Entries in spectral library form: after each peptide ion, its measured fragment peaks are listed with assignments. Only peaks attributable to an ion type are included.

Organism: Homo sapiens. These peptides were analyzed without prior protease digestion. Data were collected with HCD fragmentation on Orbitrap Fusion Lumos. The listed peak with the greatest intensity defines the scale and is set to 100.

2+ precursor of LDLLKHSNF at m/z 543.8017
110.072: 19.0 [immonium H] / 120.081: 62.0 [immonium F] / 166.086: 33.2 [y1] / 201.124: 69.8 [a2] / 202.083: 14.6 [internal-SN] / 229.118: 100.0 [b2] / 280.129: 14.1 [y2] / 342.202: 66.6 [b3] / 429.745: 79.7 [y7²⁺] / 452.256: 21.2 [b8-H2O²⁺]
452.751: 16.6 [b8-NH3²⁺] / 461.262: 39.4 [b8²⁺] / 487.258: 47.8 [y8²⁺] / 504.221: 67.1 [y4] / 534.796: 15.4 [p-H2O²⁺] / 615.290: 13.8 [y5-NH3] / 632.316: 91.7 [y5] / 702.430: 37.2 [b6-H2O] / 728.376: 15.4 [y6-NH3] / 745.400: 87.1 [y6]
807.472: 29.1 [b7] / 841.458: 12.9 [y7-NH3] / 858.484: 72.8 [y7] / 956.486: 28.5 [y8-NH3] / 973.511: 66.5 [y8]
Conf.: 0.99

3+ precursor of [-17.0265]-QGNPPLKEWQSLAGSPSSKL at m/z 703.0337
132.102: 17.1 [y1] / 159.092: 31.0 [immonium W] / 173.128: 25.8 [internal-SL-CO] / 198.087: 13.5 [internal-QS-H2O] / 201.124: 17.4 [internal-SL] / 212.102: 13.0 [internal-NP] / 216.098: 15.1 [internal-QS] / 260.197: 12.6 [y2] / 283.104: 51.3 [b3] / 400.219: 27.9 [internal-QSLA]
531.313: 63.3 [y5] / 581.288: 14.5 [b10²⁺] / 590.296: 14.7 [b6] / 615.800: 35.2 [b11-H2O²⁺] / 624.803: 19.8 [b11²⁺] / 657.355: 16.6 [y7-H2O] / 675.367: 67.3 [y7] / 728.394: 15.3 [y8-H2O] / 746.406: 100.0 [y8] / 782.420: 11.7 [internal-PLKEWQ]
829.417: 13.2 [b8-H2O] / 847.432: 55.4 [b8] / 859.486: 19.5 [y9] / 946.522: 58.3 [y10] / 1033.510: 28.9 [b9] / 1230.583: 29.7 [b11-H2O] / 1231.581: 31.6 [b11-NH3] / 1371.692: 14.7 [y13-H2O]
Conf.: 0.99

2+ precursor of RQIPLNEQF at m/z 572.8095
120.081: 16.0 [immonium F] / 166.086: 18.7 [y1] / 183.149: 3.9 [internal-IP-CO] / 211.144: 3.4 [internal-IP] / 216.098: 2.6 [internal-NE-CO] / 226.082: 4.4 [internal-NE-H2O] / 240.098: 10.0 [internal-EQ-H2O] / 244.093: 10.9 [internal-NE] / 248.156: 8.5 [b4²⁺] / 258.109: 4.3 [internal-EQ]
276.134: 17.4 [y2-H2O] / 277.118: 17.6 [y2-NH3] / 285.167: 8.3 [b2] / 294.145: 7.6 [y2] / 325.187: 10.8 [internal-PLN] / 361.719: 2.9 [b6²⁺] / 370.256: 39.1 [a3] / 372.152: 4.9 [internal-NEQ] / 398.251: 100.0 [b3] / 406.160: 2.9 [y3-NH3]
417.727: 2.8 [b7-NH3²⁺] / 426.239: 13.3 [b7²⁺] / 454.230: 16.1 [internal-PLNE] / 481.757: 2.8 [b8-NH3²⁺] / 580.393: 11.8 [a5] / 582.288: 8.2 [internal-PLNEQ] / 608.388: 43.0 [b5] / 694.437: 4.9 [a6] / 705.405: 2.6 [b6-NH3] / 722.432: 56.2 [b6]
729.361: 5.4 [y6-H2O] / 730.341: 6.9 [y6-NH3] / 747.368: 14.8 [y6] / 823.479: 20.6 [a7] / 834.451: 3.5 [b7-NH3] / 851.474: 53.6 [b7] / 951.537: 6.4 [a8] / 962.501: 3.0 [b8-NH3] / 979.533: 23.1 [b8]
Conf.: 0.99